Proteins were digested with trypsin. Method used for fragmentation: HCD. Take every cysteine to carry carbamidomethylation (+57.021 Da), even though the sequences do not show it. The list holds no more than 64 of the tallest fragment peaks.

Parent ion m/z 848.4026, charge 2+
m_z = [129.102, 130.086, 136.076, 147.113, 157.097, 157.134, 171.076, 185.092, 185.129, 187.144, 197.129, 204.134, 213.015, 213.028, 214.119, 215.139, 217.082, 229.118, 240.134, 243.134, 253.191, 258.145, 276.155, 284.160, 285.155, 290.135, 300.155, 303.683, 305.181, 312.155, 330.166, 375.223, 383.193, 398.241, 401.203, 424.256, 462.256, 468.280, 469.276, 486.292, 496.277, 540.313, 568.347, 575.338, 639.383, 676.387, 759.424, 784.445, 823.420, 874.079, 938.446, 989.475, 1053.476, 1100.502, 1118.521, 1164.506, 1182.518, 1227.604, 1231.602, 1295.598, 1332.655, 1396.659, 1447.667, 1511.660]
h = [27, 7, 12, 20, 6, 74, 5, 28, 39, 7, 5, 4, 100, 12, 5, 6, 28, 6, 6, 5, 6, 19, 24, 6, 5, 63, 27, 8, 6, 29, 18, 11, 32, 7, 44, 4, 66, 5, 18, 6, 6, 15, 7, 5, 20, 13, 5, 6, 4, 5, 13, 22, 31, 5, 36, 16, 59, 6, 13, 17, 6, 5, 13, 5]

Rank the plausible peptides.
ALDTLEDDM(ox)TISVEK
Confidence: near certain
Could also be: none in contention

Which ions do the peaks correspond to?
129.102 y1-H2O | 130.086 y1-NH3 | 147.113 y1 | 157.134 a2 | 185.129 b2 | 187.144 int. TL-CO | 197.129 int. TL-H2O | 215.139 int. TL | 217.082 int. DT | 229.118 int. LD | 243.134 int. LE | 258.145 y2-H2O | 276.155 y2 | 300.155 b3 | 312.155 int. LDT-H2O | 330.166 int. LDT | 375.223 y3 | 383.193 b4-H2O | 401.203 b4 | 462.256 y4 | 496.277 b5-H2O | 575.338 y5 | 676.387 y6 | 759.424 y7-CH4SO | 823.420 y7 | 938.446 y8 | 989.475 y9-CH4SO | 1053.476 y9 | 1118.521 y10-CH4SO | 1164.506 y10-H2O | 1182.518 y10 | 1231.602 y11-CH4SO | 1295.598 y11 | 1332.655 y12-CH4SO | 1396.659 y12